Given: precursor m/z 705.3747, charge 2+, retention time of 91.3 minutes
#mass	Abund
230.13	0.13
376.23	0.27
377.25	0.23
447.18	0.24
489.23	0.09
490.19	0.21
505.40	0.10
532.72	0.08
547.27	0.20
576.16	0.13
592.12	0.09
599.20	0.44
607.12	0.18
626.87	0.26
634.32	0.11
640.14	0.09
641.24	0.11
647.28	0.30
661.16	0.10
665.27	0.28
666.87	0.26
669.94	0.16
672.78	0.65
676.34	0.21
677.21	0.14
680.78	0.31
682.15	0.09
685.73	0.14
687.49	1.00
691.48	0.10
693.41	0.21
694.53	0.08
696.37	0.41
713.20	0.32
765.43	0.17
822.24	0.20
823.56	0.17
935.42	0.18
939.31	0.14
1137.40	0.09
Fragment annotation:
ion	m/z
y5	599.20
b2	490.19
b3	547.27
y7-H3PO4	765.43
y8-H3PO4	822.24
y9-H3PO4	935.42
b5-H3PO4	713.20
b7-H3PO4	939.31
b9-H3PO4	1137.40
parent-H2O^2	696.37
Plausible peptides:
- [TMT6plex]-FIGPS[Phospho]PEVVR, 99%
Elemental formula: C59[13C]4H102N14[15N]O19P
Theoretical neutral mass: 1408.7319 Da
Mass error: +2.1 ppm
Bonds covered: 3 of 9
Neutral mass: 1408.735 Da

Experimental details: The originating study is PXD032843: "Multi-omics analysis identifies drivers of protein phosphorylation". The sample was prepared from Mus musculus. Sample details: strain: Collaborative Cross strains (mixed in multiplex); material: liver; treatment: fasted 6 hours; extract: Fe-NTA phosphopeptide enrichment; multiplexed samples: male and female mice of 58 Collaborative Cross strains plus pooled reference. Digestion: trypsin. The experiment used CID for fragmentation. MS2 resolution: low (0.5 m/z tolerance).